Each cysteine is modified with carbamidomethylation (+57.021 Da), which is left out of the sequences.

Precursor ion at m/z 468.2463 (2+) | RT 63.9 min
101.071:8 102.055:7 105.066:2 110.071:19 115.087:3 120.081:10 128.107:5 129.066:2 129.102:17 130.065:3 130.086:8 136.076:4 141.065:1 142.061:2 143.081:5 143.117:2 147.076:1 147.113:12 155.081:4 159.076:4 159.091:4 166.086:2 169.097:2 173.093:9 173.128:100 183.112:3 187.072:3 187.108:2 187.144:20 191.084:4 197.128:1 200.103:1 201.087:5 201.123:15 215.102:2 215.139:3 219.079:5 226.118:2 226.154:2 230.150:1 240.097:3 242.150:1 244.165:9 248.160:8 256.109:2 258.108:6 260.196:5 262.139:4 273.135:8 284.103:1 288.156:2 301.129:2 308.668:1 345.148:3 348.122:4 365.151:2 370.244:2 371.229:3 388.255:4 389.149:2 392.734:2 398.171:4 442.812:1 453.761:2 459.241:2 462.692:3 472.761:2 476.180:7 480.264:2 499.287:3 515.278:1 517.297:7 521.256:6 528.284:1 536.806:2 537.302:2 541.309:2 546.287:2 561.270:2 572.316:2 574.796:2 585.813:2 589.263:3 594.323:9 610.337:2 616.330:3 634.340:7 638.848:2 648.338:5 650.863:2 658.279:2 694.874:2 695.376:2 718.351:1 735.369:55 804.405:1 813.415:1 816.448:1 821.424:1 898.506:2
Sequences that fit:
1. SISMEQLK: 0.99
Elemental formula: C39H70N10O14S
Precursor mass error: -1.4 ppm
Protein's organism: Homo sapiens
Observed mass: 934.478 Da
Order not fixed by the main ion series: S1-I2
Assigned peaks:
mz,ion
147.113,y1
260.196,y2
388.255,y3
517.297,y4
648.338,y5
735.369,y6
201.123,b2
288.156,b3
129.102,y1-H2O
130.086,y1-NH3
370.244,y3-H2O
371.229,y3-NH3
499.287,y4-H2O
183.112,b2-H2O
658.279,b6-H2O
173.128,a2
459.241,prec-H2O++
191.084,internal-SM-CO
219.079,internal-SM
240.097,internal-EQ-H2O
242.150,internal-QL
258.108,internal-EQ
348.122,internal-SME
389.149,internal-MEQ
476.180,internal-SMEQ
101.071,immonium Q
102.055,immonium E

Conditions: The specimen is from Homo sapiens. Sample conditions: material: brain; extract: sarkosyl-insoluble fraction; method: label-free LC-MS/MS, Q Exactive Plus. Digestion protease: trypsin. The fragmentation method was HCD.